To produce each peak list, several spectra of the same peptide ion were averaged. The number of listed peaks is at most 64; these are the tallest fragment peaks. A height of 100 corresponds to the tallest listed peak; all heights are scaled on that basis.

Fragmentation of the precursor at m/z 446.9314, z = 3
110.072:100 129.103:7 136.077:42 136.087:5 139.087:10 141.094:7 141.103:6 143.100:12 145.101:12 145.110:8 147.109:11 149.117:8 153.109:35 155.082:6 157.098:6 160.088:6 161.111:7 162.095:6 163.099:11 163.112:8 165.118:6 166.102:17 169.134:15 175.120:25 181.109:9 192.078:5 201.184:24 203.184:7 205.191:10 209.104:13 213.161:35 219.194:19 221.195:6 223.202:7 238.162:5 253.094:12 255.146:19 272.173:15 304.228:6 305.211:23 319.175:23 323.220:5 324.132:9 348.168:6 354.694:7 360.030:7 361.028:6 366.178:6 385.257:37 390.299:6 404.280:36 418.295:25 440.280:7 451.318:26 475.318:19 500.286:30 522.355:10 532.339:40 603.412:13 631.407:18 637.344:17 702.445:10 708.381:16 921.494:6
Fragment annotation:
175.120: y1 +R
272.173: y2 +P
385.257: y3 +L
500.286: y4 +D
637.344: y5 +H
319.175: y5^2
708.381: y6 +A
354.694: y6^2
921.494: y9 +GGV
418.295: b1 +(+304.21)-I
475.318: b2 +G
532.339: b3 +G
631.407: b4 +V
702.445: b5 +A
255.146: y2-NH3
390.299: a1
603.412: a4
129.103: GV-CO internal
157.098: GV internal
181.109: AH-CO internal
209.104: AH internal
253.094: HD internal
324.132: AHD internal
366.178: HDL internal
110.072: imm. H
305.211: intact tag
Candidates:
1) (+304.21)-IGGVAHDLPR | 99%
Mods: an iTRAQ 8-plex tag on the N-terminus; Molecular formula: C52[13C]7H99N18[15N]O16; Monoisotopic mass: 1337.7722 Da; Protein's organism: Escherichia coli; Residues the ladder does not order: none

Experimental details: The sample was obtained from Escherichia coli. Peptide fragmentation: HCD.